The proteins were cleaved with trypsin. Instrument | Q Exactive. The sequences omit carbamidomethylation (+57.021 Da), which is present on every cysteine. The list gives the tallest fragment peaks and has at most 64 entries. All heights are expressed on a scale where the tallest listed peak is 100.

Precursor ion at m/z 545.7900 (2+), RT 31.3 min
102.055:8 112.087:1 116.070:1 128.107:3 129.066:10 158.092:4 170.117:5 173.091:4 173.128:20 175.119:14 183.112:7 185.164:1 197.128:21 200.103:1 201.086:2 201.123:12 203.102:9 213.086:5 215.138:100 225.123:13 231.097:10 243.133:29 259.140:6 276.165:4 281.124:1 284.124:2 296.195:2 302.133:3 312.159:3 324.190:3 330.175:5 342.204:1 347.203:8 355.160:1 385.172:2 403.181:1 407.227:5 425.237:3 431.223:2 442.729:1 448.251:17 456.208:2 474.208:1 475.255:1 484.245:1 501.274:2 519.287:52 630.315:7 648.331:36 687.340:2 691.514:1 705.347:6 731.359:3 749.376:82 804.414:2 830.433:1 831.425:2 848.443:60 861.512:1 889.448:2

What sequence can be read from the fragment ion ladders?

Since the precursor at m/z 545.7900 has charge 2+, its neutral mass is 1089.565 Da.

The y ions, taken from the C-terminus, build up from water plus a proton (19.018):
y1 175.119: +156.101 = R
y2 276.165: +101.046 = T
y3 347.203: +71.038 = A
y4 448.251: +101.048 = T
y5 519.287: +71.036 = A
y6 648.331: +129.044 = E
y7 749.376: +101.045 = T
y8 848.443: +99.067 = V
Subtracting the last y ion from MH+: 242.13 = a gap consistent with E + L/I, or K + N

From the N-terminus, the b series, with one proton (1.007) as its origin:
b2 243.133: +242.126 = a gap consistent with E + L/I, or K + N
b3 342.204: +99.071 = V

From these steps alone: [242.126 Da]VTEATATR.

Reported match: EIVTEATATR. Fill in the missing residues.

EI accounts for the 242.126 gap (calc. 242.127).
The peptide's calculated mass is 1089.567 Da.

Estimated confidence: 99%
Peak assignments: 102.055: a1+ | 112.087: imm. R-NH3 | 158.092: y1-NH3+ | 173.091: internal AT | 173.128: internal VT-CO | 175.119: y1+ | 183.112: internal VT-H2O | 201.086: internal EA | 201.123: internal VT | 203.102: internal TE-CO | 213.086: internal TE-H2O | 215.138: a2+ | 225.123: b2-H2O+ | 231.097: internal TE | 243.133: b2+ | 259.140: y2-NH3+ | 276.165: y2+ | 284.124: internal TEA-H2O | 302.133: internal TEA | 324.190: b3-H2O+ | 330.175: y3-NH3+ | 342.204: b3+ | 347.203: y3+ | 403.181: internal TEAT | 425.237: b4-H2O+ | 431.223: y4-NH3+ | 448.251: y4+ | 501.274: y5-H2O+ | 519.287: y5+ | 630.315: y6-H2O+ | 648.331: y6+ | 731.359: y7-H2O+ | 749.376: y7+ | 830.433: y8-H2O+ | 831.425: y8-NH3+ | 848.443: y8+